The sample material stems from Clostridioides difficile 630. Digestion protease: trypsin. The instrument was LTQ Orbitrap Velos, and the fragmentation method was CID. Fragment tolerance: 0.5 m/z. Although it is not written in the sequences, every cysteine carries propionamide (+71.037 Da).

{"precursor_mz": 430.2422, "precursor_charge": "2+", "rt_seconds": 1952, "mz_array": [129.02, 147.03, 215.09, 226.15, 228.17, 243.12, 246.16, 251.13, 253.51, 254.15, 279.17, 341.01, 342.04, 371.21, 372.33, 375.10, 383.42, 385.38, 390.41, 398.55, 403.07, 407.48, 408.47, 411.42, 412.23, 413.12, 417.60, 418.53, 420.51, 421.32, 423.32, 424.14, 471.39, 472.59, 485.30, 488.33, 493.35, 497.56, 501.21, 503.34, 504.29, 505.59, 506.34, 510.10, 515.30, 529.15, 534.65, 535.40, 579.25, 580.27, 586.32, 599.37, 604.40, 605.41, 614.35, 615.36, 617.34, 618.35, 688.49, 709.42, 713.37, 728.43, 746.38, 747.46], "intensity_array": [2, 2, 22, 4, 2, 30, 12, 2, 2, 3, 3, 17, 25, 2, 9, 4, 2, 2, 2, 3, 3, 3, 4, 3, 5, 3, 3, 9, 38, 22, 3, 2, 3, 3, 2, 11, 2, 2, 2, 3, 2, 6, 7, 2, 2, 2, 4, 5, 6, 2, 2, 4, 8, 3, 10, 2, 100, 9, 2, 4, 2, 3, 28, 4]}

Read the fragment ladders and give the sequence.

A precursor at m/z 430.2422 with charge 2+ means a neutral mass of 858.470 Da.

y series read C-terminus first; origin at water plus a proton (19.018):
y1 147.03: +128.01 = K/Q
y2 246.16: +99.13 = V
y4 488.33: +242.17 = possibly E + L/I, or K/Q + N
y5 617.34: +129.01 = E
y6 746.38: +129.04 = E
Last y ion to MH+: 113.10 = L/I

b ions read from the N-terminal end; the starting point is a proton (1.007):
b2 243.12: +242.11 = possibly E + L/I, or K/Q + N
b3 372.33: +129.21 = E
b4 485.30: +112.97 = L/I
b5 614.35: +129.05 = E
b6 713.37: +99.02 = V
From the final b ion to the whole peptide (MH+ minus water): 128.10 = K/Q

Record: peptide IEELEVK, matched; mass 858.470 Da, calculated. Note that the steps do not separate L from I or K from Q.

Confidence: very strong
Peaks accounted for: [(617.34, "y5"), (243.12, "b2"), (746.38, "y6"), (215.09, "a2"), (246.16, "y2"), (488.33, "y4"), (614.35, "b5"), (372.33, "b3"), (618.35, "y5+i"), (599.37, "y5-H2O"), (747.46, "y6+i"), (728.43, "y6-H2O"), (713.37, "b6"), (485.30, "b4"), (586.32, "a5"), (147.03, "y1"), (615.36, "b5+i"), (228.17, "y2-H2O")]